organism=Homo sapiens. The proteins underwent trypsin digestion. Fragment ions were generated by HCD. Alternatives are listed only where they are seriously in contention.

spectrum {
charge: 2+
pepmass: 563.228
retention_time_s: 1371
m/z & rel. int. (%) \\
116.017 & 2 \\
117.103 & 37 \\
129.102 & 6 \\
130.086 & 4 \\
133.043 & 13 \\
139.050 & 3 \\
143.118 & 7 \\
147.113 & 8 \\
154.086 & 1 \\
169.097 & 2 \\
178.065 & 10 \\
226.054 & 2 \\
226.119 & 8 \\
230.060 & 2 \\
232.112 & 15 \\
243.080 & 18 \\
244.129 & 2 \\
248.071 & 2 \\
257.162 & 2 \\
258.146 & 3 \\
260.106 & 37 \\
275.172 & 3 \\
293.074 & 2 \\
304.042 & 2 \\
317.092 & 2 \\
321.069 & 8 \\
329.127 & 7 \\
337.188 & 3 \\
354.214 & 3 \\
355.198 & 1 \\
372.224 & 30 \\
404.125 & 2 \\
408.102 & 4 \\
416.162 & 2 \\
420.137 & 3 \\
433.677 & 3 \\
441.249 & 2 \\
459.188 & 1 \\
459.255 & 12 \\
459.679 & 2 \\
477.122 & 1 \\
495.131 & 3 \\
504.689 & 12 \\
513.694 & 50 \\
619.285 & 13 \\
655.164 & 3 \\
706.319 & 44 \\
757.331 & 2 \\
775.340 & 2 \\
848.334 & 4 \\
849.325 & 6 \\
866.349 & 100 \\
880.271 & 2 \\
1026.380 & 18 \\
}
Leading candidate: VC(cam)C(cam)SC(cam)SPQK [0.99]
Mods: carbamidomethylation on C2, carbamidomethylation on C3 and carbamidomethylation on C5
Formula: C42H72N14O16S3
Calculated monoisotopic mass: 1124.4413 Da
Bonds covered: 8 of 8
Species: Homo sapiens
Measured neutral mass: 1124.441 Da
Stretches of unproven order: none
Fragment assignments: 129.102 y1-H2O, 130.086 y1-NH3, 133.043 immonium C(cam), 147.113 y1, 226.119 int(PQ), 230.060 int(C(cam)S-H2O), 232.112 a2, 248.071 int(C(cam)S), 257.162 y2-H2O, 258.146 y2-NH3, 260.106 b2, 275.172 y2, 293.074 int(C(cam)C(cam)-CO), 321.069 int(C(cam)C(cam)), 354.214 y3-H2O, 355.198 y3-NH3, 372.224 y3, 408.102 int(C(cam)C(cam)S), 420.137 b3, 433.677 y7^2, 441.249 y4-H2O, 459.255 y4, 495.131 int(C(cam)SC(cam)S), 504.689 y8-H2O^2, 513.694 y8^2, 619.285 y5, 706.319 y6, 848.334 y7-H2O, 849.325 y7-NH3, 866.349 y7, 1026.380 y8